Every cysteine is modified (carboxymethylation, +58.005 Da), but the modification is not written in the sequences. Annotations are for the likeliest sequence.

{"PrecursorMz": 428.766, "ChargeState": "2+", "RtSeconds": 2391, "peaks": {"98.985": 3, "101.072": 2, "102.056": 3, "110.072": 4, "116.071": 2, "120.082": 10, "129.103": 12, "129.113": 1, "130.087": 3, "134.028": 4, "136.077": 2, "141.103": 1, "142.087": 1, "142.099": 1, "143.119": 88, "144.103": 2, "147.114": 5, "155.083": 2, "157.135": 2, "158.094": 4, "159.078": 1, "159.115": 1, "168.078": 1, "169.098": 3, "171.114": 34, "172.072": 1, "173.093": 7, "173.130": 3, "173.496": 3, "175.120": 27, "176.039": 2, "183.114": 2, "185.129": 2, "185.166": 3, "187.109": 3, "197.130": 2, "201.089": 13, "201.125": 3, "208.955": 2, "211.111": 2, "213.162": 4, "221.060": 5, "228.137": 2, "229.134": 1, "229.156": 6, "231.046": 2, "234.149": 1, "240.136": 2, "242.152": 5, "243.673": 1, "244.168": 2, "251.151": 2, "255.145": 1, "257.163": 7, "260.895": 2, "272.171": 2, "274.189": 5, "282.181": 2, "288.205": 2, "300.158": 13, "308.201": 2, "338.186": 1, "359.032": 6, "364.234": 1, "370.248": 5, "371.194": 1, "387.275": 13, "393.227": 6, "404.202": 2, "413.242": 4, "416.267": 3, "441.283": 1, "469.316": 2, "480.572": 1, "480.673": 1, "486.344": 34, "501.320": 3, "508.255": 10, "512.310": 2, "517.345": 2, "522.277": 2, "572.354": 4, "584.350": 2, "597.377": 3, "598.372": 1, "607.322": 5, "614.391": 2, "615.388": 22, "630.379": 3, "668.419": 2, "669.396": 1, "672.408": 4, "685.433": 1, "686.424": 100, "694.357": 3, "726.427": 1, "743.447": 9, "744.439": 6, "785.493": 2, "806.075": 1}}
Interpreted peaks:
ion	m/z
y1 +R	175.120
y2 +V	274.189
y3 +L	387.275
y4 +V	486.344
y4^2	243.673
y5 +E	615.388
y6 +A	686.424
y7 +V	785.493
b2 +AV	171.114
b3 +A	242.152
b4 +E	371.194
y1-NH3	158.094
y2-NH3	257.163
y3-NH3	370.248
y4-NH3	469.316
y5-H2O	597.377
y6-H2O	668.419
y6-NH3	669.396
a2	143.119
internal-AE-CO	173.093
internal-VL-CO	185.166
internal-AE	201.089
internal-VL	213.162
internal-VAE	300.158
internal-AEVL	413.242
imm(E)	102.056
imm(R)	129.113
Best candidate: AVAEVLVR
Conf.: 0.99
Other possibilities: n/a
PTMs: none; Calculated mass: 855.5178 Da; Share of listed intensity explained: 66%; Cleavages seen: 7 of 7; Source protein: Endophilin-A2 (Sh3gl1, Q62419); Location: 46-53; Neutral mass: 855.517 Da; Residues whose order the peaks leave open: none

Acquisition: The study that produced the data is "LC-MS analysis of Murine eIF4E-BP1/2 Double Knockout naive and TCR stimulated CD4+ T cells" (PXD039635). The sample originates from Mus musculus. The sample: material: CD4+ T cells. Enzyme: trypsin. Instrument used: Orbitrap Fusion.